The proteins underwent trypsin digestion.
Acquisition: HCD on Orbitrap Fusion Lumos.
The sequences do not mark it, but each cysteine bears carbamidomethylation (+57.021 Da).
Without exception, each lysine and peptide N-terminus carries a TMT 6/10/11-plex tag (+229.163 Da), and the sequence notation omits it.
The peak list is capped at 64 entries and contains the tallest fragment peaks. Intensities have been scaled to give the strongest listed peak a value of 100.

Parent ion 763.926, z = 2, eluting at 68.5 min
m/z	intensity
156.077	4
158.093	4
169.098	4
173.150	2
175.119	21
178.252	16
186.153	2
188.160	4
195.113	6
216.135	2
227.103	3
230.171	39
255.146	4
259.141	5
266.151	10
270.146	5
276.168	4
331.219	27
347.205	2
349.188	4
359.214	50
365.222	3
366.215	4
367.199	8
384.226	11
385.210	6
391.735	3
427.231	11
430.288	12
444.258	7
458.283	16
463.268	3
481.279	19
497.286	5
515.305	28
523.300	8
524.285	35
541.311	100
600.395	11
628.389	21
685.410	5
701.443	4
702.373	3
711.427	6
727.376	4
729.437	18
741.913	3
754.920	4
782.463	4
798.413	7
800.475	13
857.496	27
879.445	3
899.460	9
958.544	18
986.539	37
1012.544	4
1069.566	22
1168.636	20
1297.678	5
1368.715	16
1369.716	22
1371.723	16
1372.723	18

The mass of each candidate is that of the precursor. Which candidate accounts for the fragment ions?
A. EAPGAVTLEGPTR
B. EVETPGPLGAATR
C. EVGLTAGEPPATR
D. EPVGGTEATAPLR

It is C, EVGLTAGEPPATR. How many b and y ions match? 4 for A, 8 for B, 19 for C and 5 for D.

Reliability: confident
Fragment ions: y1-NH3 at 158.093; internal PA at 169.098; y1 at 175.119; internal PP at 195.113; internal EP at 227.103; cleaved tag at 230.171; y2-NH3 at 259.141; internal PPA at 266.151; internal PAT at 270.146; y2 at 276.168; a1 at 331.219; y3 at 347.205; b1 at 359.214; internal PPAT at 367.199; y4-NH3 at 427.231; a2 at 430.288; y4 at 444.258; b2 at 458.283; b3 at 515.305; y5-H2O at 523.300; y5-NH3 at 524.285; y5 at 541.311; a4 at 600.395; b4 at 628.389; a5 at 701.443; b5-H2O at 711.427; y7 at 727.376; b5 at 729.437; precursor-H2O++ at 754.920; b6-H2O at 782.463; y8 at 798.413; b6 at 800.475; b7 at 857.496; y9 at 899.460; a8 at 958.544; b8 at 986.539; y10 at 1012.544; y11 at 1069.566; y12 at 1168.636